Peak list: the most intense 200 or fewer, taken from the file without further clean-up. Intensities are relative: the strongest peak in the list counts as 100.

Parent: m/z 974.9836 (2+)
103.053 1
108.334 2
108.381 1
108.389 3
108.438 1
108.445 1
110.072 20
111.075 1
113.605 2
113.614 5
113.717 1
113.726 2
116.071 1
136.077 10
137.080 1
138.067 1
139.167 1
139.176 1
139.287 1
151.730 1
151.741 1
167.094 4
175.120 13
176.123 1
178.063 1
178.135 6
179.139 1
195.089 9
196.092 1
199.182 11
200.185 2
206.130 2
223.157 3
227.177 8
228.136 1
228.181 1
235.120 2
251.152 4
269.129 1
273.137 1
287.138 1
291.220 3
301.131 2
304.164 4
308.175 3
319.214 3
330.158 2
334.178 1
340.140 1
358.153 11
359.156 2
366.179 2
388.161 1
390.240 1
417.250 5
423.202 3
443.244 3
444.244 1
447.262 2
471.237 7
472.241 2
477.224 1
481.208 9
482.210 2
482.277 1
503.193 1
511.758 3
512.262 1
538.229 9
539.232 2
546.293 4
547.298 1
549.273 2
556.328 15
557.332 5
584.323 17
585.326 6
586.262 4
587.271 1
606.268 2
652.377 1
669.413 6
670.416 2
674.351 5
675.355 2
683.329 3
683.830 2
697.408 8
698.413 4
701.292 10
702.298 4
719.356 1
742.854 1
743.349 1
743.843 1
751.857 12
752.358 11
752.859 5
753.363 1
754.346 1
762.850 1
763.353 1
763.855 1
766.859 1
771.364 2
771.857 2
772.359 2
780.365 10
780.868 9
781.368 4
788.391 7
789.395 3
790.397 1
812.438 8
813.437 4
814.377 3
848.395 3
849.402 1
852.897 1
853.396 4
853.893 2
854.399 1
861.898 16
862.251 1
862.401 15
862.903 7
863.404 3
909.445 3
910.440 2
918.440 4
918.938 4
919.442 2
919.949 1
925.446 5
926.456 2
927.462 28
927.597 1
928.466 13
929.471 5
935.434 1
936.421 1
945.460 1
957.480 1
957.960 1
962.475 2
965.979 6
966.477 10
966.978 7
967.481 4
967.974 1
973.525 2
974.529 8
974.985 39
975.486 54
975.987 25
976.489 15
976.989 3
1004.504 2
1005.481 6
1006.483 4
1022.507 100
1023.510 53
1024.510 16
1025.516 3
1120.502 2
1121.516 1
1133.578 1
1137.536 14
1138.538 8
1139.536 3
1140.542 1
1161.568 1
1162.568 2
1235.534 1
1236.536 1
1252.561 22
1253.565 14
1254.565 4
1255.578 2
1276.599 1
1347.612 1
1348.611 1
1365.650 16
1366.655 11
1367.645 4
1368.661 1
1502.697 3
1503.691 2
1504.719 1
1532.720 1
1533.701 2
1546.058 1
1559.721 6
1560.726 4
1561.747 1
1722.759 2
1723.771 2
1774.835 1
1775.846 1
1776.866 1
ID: LLYGHLDDPHNQEIER
Probability: 99%
Theoretical neutral mass: 1947.9439 Da
Matched intensity: 86%
Bond coverage: 15 of 15
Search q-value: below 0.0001
Protein: Aconitate hydratase, mitochondrial (ACO1, P82611)
Protein positions: 66-81
Species: Candida albicans
Measured neutral mass: 1947.953 Da
Order taken from the database: none
Peak identities:
110.072  immonium H
111.075  immonium H iso1
136.077  immonium Y
137.080  immonium Y iso1
167.094  int(GH-CO)
175.120  y1
176.123  y1 iso1
195.089  int(GH)
196.092  int(GH) iso1
199.182  a2
200.185  a2 iso1
223.157  int(HL-CO)
227.177  b2
228.181  b2 iso1
235.120  int(PH)
251.152  int(HL)
287.138  y2-NH3
304.164  y2
308.175  int(GHL)
334.178  int(LYG)
358.153  int(YGH)
359.156  int(YGH) iso1
366.179  int(HLD)
390.240  b3
417.250  y3
423.202  int(GHLD)
447.262  b4
471.237  int(LYGH)
472.241  int(LYGH) iso1
477.224  int(PHNQ)
481.208  int(HLDD)
482.210  int(HLDD) iso1
511.758  y8²⁺
512.262  y8²⁺ iso1
546.293  y4
547.298  y4 iso1
556.328  a5
557.332  a5 iso1
584.323  b5
585.326  b5 iso1
606.268  int(PHNQE)
669.413  a6
670.416  a6 iso1
674.351  y5
675.355  y5 iso1
683.329  y11²⁺
683.830  y11²⁺ iso1
697.408  b6
698.413  b6 iso1
719.356  int(PHNQEI)
742.854  y12-H2O²⁺
743.349  y12-H2O²⁺ iso1
751.857  y12²⁺
752.358  y12²⁺ iso1
752.859  y12²⁺ iso2
753.363  y12²⁺ iso3
766.859  b13²⁺
771.364  y6-NH3
780.365  y13²⁺
780.868  y13²⁺ iso1
781.368  y13²⁺ iso2
788.391  y6
789.395  y6 iso1
790.397  y6 iso2
812.438  b7
813.437  b7 iso1
852.897  y14-H2O²⁺
853.396  y14-NH3²⁺
853.893  y14-NH3²⁺ iso1
854.399  y14-NH3²⁺ iso2
861.898  y14²⁺
862.401  y14²⁺ iso1
862.903  y14²⁺ iso2
863.404  y14²⁺ iso3
909.445  b8-H2O
918.440  y15²⁺
918.938  y15²⁺ iso1
919.442  y15²⁺ iso2
919.949  y15²⁺ iso3
925.446  y7
926.456  y7 iso1
927.462  b8
928.466  b8 iso1
929.471  b8 iso2
965.979  precursor-H2O²⁺
966.477  precursor-NH3²⁺
966.978  precursor-NH3²⁺ iso1
967.481  precursor-NH3²⁺ iso2
974.985  precursor²⁺
975.486  precursor²⁺ iso1
975.987  precursor²⁺ iso2
976.489  precursor²⁺ iso3
1004.504  y8-H2O
1005.481  y8-NH3
1006.483  y8-NH3 iso1
1022.507  y8
1023.510  y8 iso1
1024.510  y8 iso2
1025.516  y8 iso3
1120.502  y9-NH3
1133.578  a10
1137.536  y9
1138.538  y9 iso1
1139.536  y9 iso2
1140.542  y9 iso3
1161.568  b10
1162.568  b10 iso1
1235.534  y10-NH3
1236.536  y10-NH3 iso1
1252.561  y10
1253.565  y10 iso1
1254.565  y10 iso2
1255.578  y10 iso3
1365.650  y11
1366.655  y11 iso1
1502.697  y12
1503.691  y12 iso1
1504.719  a13
1532.720  b13
1559.721  y13
1560.726  y13 iso1
1774.835  b15
1775.846  b15 iso1

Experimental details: Organism: Candida albicans. Recorded for this sample: material: isolated mitochondria; extract: FASP trypsin digest. The peptides result from digestion with trypsin. MS2 spectra: HCD, acquired on LTQ Orbitrap Elite.